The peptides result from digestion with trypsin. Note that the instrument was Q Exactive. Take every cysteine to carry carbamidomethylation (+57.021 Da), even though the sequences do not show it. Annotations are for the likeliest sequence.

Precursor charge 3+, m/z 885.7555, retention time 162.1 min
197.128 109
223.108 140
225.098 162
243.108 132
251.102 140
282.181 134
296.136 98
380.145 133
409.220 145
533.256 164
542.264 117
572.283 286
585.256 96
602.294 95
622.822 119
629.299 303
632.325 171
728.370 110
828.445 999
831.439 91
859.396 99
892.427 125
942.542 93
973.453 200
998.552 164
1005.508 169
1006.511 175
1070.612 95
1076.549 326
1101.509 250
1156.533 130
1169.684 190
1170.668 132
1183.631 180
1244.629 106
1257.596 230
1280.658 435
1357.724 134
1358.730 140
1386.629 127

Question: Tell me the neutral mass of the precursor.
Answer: That works out to 2654.245 Da: (m/z − 1.00728) × 3.

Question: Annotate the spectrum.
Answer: y4 542.264; y5 629.299; y6 728.370; y7 859.396; y8 973.453; y9 1101.509; y11 1257.596; y12 1386.629; b2 225.098; b3 296.136; b4 409.220; b5 572.283; b10 1156.533

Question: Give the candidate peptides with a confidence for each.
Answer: HSAIYPTQEELEGVQNMVSHTER (confidence 0.99)
Probably co-isolated: AVENVNQHIAPALIGQGIPVVEQEK, charge 3, m/z 885.15; its peaks: y4 533.256; y5 632.325; y7 828.445; b8 892.427; y9 998.552; b9 1005.508; b10 1076.549; y11 1183.631; b12 1244.629; b13 1357.724